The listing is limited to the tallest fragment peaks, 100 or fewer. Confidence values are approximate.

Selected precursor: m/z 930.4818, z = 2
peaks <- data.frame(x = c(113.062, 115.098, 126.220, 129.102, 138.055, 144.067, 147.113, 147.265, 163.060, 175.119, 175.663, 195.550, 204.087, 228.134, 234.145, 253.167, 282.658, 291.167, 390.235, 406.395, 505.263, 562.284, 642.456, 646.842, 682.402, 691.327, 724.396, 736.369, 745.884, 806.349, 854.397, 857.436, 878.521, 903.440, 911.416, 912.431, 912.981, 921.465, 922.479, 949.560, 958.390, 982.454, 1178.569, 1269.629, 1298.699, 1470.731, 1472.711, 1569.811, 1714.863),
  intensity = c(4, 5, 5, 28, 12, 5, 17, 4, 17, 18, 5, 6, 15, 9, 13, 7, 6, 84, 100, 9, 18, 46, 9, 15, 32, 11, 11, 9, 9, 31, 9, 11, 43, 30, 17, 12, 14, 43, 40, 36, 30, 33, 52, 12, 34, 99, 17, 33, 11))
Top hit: IRLNNAPVAGYEGDVGSK, very high, 99%
Modified residues: none
Error: -2.5 ppm
Intensity explained: 64%
Protein's organism: Homo sapiens
Residues the ladder does not order: I1-A6, P7-V8
Peak identities: y1-H2O (129.102), y1 (147.113), int. LN (228.134), y2 (234.145), b2-NH3 (253.167), y3 (291.167), y4 (390.235), y5 (505.263), y6 (562.284), b6 (682.402), y7 (691.327), y8 (854.397), b17 2+ (857.436), b8 (878.521), y9 (911.416), b9 (949.560), y10 (982.454), y12 (1178.569), b12 (1298.699), b14 (1470.731), b15 (1569.811)

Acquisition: The biological source of the sample is Homo sapiens. Which fragmentation method? HCD.